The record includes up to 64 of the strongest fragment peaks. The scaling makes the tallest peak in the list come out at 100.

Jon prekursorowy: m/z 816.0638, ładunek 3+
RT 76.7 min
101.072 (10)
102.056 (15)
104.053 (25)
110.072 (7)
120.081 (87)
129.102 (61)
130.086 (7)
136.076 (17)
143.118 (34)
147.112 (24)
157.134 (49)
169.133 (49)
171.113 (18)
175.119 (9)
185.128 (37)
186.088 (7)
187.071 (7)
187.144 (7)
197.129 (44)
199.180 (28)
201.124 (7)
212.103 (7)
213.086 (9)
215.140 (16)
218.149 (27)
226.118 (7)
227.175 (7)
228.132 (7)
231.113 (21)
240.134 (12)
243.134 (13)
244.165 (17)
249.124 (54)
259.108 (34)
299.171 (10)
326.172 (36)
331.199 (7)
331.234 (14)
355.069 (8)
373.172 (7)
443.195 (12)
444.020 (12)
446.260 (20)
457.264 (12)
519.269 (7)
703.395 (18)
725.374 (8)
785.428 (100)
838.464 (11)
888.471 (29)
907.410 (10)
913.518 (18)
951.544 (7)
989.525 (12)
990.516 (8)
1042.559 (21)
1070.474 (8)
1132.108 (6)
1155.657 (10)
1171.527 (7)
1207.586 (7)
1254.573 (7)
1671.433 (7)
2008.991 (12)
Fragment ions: 104.053 (imm. M), 120.081 (imm. F), 129.102 (y1-H2O), 130.086 (y1-NH3), 136.076 (imm. Y), 147.112 (y1), 199.180 (a2), 227.175 (b2), 244.165 (y2), 331.199 (y3), 373.172 (internal TSSP), 443.195 (internal PVMD), 519.269 (y5), 907.410 (y8), 1070.474 (y9), 1171.527 (y10)
Putative peptide: LLPVMDFVNVM(ox)TYDLC(cam)TSSPK [medium]; or LLPVM(ox)DFVNVMTYDLC(cam)TSSPK [very low]
Too few site-determining ions to place the modification firmly.
Observed mass: 2445.170 Da
Apparently also in the isolation window: AINPVETLLVADSMTGQSAVDIAK (3+), giving 185.128 (b2), 218.149 (y2), 299.171 (b3), 331.234 (y3), 446.260 (y4), 703.395 (y7), 838.464 (b8), 888.471 (y9), 951.544 (b9), 989.525 (y10)

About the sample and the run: Peptides were generated by digestion with trypsin. The instrument in this experiment was Q Exactive.